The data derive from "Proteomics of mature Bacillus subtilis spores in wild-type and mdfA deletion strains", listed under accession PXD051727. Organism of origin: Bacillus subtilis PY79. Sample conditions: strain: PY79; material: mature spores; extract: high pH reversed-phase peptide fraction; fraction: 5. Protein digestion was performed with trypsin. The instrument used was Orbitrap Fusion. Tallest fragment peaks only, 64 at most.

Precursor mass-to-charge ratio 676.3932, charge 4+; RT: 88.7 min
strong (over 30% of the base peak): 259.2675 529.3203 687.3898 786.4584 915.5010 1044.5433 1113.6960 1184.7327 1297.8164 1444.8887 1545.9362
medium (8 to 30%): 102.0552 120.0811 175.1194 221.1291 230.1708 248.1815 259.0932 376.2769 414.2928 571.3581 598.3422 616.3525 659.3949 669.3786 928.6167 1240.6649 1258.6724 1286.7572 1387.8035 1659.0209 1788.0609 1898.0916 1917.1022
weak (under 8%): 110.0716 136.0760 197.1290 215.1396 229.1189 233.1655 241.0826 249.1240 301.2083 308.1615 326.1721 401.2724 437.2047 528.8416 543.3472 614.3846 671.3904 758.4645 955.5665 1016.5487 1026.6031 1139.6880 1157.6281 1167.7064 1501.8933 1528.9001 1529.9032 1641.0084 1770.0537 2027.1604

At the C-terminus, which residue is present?
Arginine, written R.

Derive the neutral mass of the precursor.
Mass (neutral) 2701.544 Da, computed as (m/z − 1.00728) × 4.

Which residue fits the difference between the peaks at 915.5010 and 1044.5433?
That is a gap of 129.0423, so it matches glutamate (E) (residue mass 129.0426).

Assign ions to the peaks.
{"175.1194": "y1", "571.3581": "y5", "928.6167": "y6", "528.8416": "y7^2", "1113.6960": "y8", "1184.7327": "y9", "1297.8164": "y10", "1444.8887": "y11", "1545.9362": "y12", "1659.0209": "y13", "1788.0609": "y14", "1917.1022": "y15", "301.2083": "b1", "414.2928": "b2", "529.3203": "b3", "616.3525": "b4", "687.3898": "b5", "786.4584": "b6", "915.5010": "b7", "1044.5433": "b8", "1157.6281": "b9", "1258.6724": "b10", "1167.7064": "y9-NH3", "1528.9001": "y12-NH3", "1641.0084": "y13-H2O", "1770.0537": "y14-H2O", "598.3422": "b4-H2O", "669.3786": "b5-H2O", "1240.6649": "b10-H2O", "659.3949": "a5", "758.4645": "a6", "1016.5487": "a8", "197.1290": "int(PV)", "215.1396": "int(LT)", "221.1291": "int(TF-CO)", "229.1189": "int(ID)", "241.0826": "int(EE-H2O)", "249.1240": "int(TF)", "259.0932": "int(EE)", "543.3472": "int(GQK(+229.16))", "614.3846": "int(AGQK(+229.16))", "102.0552": "immonium E", "120.0811": "immonium F", "230.1708": "whole tag", "1529.9032": "y12-NH3+i"}

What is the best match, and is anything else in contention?
1. (+229.16)-AIDSAVEELTFIAGQK(+229.16)PVVTR	very high

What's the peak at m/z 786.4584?
At m/z 786.4584: b6, corresponding to the first 6 residues (AIDSAV), charge 1+.

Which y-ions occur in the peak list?
y1, y5, y6, y7, y8, y9, y10, y11, y12, y13, y14 and y15.